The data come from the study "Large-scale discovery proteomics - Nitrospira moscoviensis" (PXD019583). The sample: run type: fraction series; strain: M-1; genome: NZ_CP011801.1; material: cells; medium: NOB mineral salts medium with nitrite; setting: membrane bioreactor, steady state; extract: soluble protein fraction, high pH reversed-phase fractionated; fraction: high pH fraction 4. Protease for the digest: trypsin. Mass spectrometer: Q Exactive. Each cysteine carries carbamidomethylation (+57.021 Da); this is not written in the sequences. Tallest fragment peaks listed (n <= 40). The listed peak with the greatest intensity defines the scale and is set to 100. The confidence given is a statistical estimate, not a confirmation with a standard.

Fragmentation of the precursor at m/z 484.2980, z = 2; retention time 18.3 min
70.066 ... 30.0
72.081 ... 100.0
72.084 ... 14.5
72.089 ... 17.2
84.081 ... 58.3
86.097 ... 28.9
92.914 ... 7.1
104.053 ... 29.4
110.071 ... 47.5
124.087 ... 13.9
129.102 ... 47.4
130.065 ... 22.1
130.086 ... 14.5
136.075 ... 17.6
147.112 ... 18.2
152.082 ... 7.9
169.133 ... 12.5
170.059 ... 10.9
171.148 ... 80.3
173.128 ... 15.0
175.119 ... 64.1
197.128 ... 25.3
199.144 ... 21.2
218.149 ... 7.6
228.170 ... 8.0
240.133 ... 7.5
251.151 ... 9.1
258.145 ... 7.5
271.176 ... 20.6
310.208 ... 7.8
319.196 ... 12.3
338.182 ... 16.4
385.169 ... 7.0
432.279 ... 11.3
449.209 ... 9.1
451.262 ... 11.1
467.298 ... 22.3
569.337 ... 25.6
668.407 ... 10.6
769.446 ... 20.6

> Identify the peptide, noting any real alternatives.
VVTVHLTAK (prob. 99%)

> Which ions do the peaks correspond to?
147.112 → y1
218.149 → y2
319.196 → y3
432.279 → y4
569.337 → y5
668.407 → y6
769.446 → y7
199.144 → b2
129.102 → y1-H2O
130.086 → y1-NH3
171.148 → a2
251.151 → internal HL
338.182 → internal TVH
451.262 → internal TVHL
72.081 → imm V
84.081 → imm K-NH3
86.097 → imm L/I
110.071 → imm H

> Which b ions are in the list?
b2.

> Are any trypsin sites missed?
Missed cleavages: none.

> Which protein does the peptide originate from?
Transcriptional regulator, MarR family (NITMOv2_3818, A0A0K2GGW6), residues 99 to 107.